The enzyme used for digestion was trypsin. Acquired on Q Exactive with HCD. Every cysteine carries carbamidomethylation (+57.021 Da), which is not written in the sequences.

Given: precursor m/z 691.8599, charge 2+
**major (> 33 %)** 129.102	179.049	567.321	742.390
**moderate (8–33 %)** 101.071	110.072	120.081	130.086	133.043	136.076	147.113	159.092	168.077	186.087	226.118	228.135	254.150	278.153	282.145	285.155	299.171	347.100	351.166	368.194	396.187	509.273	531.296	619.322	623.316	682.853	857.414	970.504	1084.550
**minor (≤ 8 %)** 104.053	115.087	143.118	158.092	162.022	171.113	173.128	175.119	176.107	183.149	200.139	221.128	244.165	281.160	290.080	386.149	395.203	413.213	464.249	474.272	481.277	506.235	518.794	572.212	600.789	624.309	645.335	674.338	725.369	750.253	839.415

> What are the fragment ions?
147.11 = y1+; 278.15 = y2+; 474.27 = y4+; 531.30 = y5+; 645.34 = y6+; 742.39 = y7+; 857.41 = y8+; 970.50 = y9+; 1084.55 = y10+; 186.09 = b2+; 299.17 = b3+; 413.21 = b4+; 129.10 = y1-H2O+; 130.09 = y1-NH3+; 725.37 = y7-NH3+; 839.42 = y8-H2O+; 619.32 = y12-NH3++; 168.08 = b2-H2O+; 281.16 = b3-H2O+; 282.15 = b3-NH3+; 395.20 = b4-H2O+; 396.19 = b4-NH3+; 509.27 = b5-NH3+; 623.32 = b6-H2O+; 101.07 = a1+; 158.09 = a2+; 682.85 = precursor-H2O++; 143.12 = int GI-CO; 171.11 = int GI; 200.14 = int IN-CO; 228.14 = int IN; 254.15 = int GPV; 285.16 = int GIN; 368.19 = int NGPV; 104.05 = immonium M

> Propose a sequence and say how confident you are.
QGINLDPNGPVMK (99%)

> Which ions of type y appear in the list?
y1, y2, y4, y5, y6, y7, y8, y9 and y10.